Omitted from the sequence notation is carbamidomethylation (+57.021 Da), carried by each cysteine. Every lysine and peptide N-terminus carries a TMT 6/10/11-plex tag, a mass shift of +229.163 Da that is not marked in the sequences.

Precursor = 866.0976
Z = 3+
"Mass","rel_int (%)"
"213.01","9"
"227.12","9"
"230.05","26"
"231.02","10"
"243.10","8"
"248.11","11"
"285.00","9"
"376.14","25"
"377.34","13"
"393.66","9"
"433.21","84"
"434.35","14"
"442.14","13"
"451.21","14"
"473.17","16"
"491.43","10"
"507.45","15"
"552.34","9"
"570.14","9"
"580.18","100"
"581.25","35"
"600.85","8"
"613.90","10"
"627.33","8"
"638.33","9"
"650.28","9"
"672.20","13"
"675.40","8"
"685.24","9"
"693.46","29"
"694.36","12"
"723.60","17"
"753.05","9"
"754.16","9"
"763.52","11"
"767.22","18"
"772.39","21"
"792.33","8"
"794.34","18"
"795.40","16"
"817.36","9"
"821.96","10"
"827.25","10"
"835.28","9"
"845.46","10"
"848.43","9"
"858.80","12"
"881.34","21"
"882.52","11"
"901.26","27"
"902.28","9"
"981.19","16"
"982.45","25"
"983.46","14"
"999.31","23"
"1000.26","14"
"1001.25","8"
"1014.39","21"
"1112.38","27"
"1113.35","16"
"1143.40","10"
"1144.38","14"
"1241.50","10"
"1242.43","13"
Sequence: GT(+79.97)LSDSEIETNSATSTIFGK, 0.65; alternatively GTLS(+79.97)DSEIETNSATSTIFGK, 0.25
Source protein: MAP kinase-activating death domain protein (MADD, Q8WXG6) | Organism: Homo sapiens
Annotated peaks, taking the likeliest candidate: {"376.14": "y1", "433.21": "y2", "434.35": "y2 13C", "570.14": "b4-98", "580.18": "y3", "672.20": "b10(2+)", "685.24": "b5-98", "693.46": "y4", "694.36": "y4 13C", "772.39": "b12(2+)", "794.34": "y5", "858.80": "b14(2+)", "881.34": "y6", "882.52": "y6 13C", "982.45": "y7", "983.46": "y7 13C", "999.31": "b7", "1000.26": "b7 13C", "1014.39": "b8-98", "1112.38": "b8", "1113.35": "b8 13C", "1143.40": "b9-98", "1241.50": "b9"}

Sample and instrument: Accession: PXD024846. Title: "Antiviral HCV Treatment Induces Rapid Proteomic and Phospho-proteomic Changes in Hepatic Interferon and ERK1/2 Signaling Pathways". Sample organism: Homo sapiens. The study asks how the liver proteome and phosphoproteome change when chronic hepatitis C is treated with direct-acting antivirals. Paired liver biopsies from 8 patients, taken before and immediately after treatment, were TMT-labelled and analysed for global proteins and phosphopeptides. For these measurements the instrument was Orbitrap Fusion. Fragment m/z values are accurate only to about 0.5.